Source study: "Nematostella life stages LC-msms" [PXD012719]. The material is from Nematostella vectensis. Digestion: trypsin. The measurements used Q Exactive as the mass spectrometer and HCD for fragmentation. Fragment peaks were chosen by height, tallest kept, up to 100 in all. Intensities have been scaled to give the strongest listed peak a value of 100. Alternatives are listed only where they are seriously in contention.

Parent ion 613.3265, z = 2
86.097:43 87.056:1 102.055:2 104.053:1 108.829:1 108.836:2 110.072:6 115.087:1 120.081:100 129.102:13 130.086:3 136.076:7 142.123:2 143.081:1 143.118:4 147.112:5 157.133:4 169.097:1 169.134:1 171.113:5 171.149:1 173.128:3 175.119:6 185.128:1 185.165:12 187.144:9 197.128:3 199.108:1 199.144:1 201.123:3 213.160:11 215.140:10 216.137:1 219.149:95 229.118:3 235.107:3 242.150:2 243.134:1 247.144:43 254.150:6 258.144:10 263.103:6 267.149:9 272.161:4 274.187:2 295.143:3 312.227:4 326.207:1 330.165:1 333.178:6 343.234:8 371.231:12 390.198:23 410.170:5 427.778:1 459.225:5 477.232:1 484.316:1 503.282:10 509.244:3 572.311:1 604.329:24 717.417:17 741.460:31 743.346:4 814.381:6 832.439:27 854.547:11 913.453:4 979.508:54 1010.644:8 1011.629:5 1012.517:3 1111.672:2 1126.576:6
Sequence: VFFDITIGGEK - 0.99
PTMs: none; Molecular formula: C58H88N12O17; Calculated mass: 1224.6390 Da; Precursor mass error: -0.5 ppm; Matched intensity: 76%; Backbone bonds with an ion: 9 of 10; Protein match: Peptidyl-prolyl cis-trans isomerase (NEMVEDRAFT_v1g191841, A7SNV5); Protein positions: 29-39; Precursor neutral mass: 1224.638 Da; Order not shown by the fragments: G9-E10
Matched peaks: y1 147.11, y3 333.18, y4 390.20, y5 503.28, y6 604.33, y7 717.42, y8 832.44, y9 979.51, y10 1126.58, b2 247.14, b4 509.24, y1-H2O 129.10, y1-NH3 130.09, y2-H2O 258.14, a2 219.15, int IG-CO 143.12, int IG 171.11, int IT-CO 187.14, int IT-H2O 197.13, int DI-CO 201.12, int IT 215.14, int DI 229.12, int FD-CO 235.11, int TIG-H2O 254.15, int FD 263.10, int FF-CO 267.15, int TIG 272.16, int FF 295.14, int DIT 330.17, int FFD 410.17, int FDIT 477.23, immonium L/I 86.10, immonium E 102.06, immonium F 120.08